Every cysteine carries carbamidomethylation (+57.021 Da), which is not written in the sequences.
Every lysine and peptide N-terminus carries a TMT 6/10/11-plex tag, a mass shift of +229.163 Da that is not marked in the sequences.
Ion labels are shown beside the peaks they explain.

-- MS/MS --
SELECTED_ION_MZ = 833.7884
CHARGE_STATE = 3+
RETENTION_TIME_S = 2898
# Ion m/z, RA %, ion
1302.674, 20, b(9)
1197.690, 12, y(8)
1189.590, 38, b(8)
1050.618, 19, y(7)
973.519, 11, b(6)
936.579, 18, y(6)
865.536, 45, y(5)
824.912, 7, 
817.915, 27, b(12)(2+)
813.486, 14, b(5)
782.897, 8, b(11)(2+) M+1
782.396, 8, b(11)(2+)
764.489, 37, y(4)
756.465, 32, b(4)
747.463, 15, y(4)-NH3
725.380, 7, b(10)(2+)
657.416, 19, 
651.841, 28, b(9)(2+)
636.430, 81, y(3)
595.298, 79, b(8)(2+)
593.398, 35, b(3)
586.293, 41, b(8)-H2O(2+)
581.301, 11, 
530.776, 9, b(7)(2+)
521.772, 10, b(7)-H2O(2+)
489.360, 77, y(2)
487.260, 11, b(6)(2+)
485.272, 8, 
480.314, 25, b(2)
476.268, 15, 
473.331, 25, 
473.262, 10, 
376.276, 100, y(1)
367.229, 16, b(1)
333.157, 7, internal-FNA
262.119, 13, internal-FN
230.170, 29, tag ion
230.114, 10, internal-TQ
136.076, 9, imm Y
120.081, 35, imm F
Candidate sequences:
  HILYGCSEIFNATQFIK (99%)
Modifications: only the fixed ones
Elemental formula: C110[13C]8H181N25[15N]2O30S
Theoretical neutral mass: 2498.3397 Da
Precursor mass error: +1.4 ppm
Share of listed intensity explained: 91%
Protein's organism: Rattus norvegicus
Order not shown by the fragments: none

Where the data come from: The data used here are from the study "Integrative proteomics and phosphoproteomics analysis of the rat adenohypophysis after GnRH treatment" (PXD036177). The biological source of the sample is Rattus norvegicus. The sample: material: adenohypophysis; multiplexed conditions: negative control and GnRH (gonadorelin) treated. Enzyme: trypsin. Instrument: Q Exactive HF (fragmentation by HCD).